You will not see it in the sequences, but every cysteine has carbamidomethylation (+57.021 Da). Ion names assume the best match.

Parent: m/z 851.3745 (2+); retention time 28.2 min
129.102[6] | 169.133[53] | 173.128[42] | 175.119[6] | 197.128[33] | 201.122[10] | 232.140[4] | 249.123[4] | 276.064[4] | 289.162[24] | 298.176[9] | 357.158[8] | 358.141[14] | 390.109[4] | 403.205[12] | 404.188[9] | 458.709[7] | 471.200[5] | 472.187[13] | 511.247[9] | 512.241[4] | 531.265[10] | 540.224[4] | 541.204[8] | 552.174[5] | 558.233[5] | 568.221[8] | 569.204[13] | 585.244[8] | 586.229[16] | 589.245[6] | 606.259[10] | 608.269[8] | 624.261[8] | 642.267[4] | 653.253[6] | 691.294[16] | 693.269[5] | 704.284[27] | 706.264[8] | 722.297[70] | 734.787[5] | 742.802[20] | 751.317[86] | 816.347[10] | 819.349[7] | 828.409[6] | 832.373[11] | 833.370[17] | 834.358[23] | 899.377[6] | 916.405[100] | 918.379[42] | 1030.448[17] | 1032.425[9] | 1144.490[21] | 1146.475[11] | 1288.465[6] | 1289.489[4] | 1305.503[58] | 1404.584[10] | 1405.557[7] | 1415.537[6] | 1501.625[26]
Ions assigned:
169.133,internal-PV-CO
173.128,a2
175.119,y1
197.128,internal-PV
201.122,b2
232.140,y2
276.064,internal-CN[+0.9840]
289.162,y3
298.176,b3
357.158,internal-PVC
390.109,internal-CN[+0.9840]N
403.205,y4
458.709,y8^2+
472.187,internal-PVCN[+0.9840]
531.265,y5
586.229,internal-PVCN[+0.9840]N
653.253,y11^2+
691.294,y6
742.802,y13-NH3^2+
751.317,y13^2+
819.349,y7
899.377,y8-NH3
916.405,y8
1030.448,y9
1305.503,y11
1404.584,y12
1501.625,y13
Potential peptides:
  SIPVCN[+0.9840]NPQCQNGGR - very strong
Modifications: deamidation on N6 | Chemical formula: C66H108N24O25S2 | Precursor mass error: -0.8 ppm | Bond coverage: 12 of 14 | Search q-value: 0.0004 | Taxon: Dicentrarchus labrax

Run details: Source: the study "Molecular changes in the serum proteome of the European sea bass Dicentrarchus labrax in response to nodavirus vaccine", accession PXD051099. The specimen is from Dicentrarchus labrax. The study characterises the serum proteome of European sea bass by shotgun proteomics and compares serum from fish vaccinated against red-spotted grouper nervous necrosis nodavirus (RGNNV) with serum from unvaccinated fish. Sample conditions: material: blood serum. Proteins were digested with trypsin. The peptides were measured on Orbitrap Exploris 480.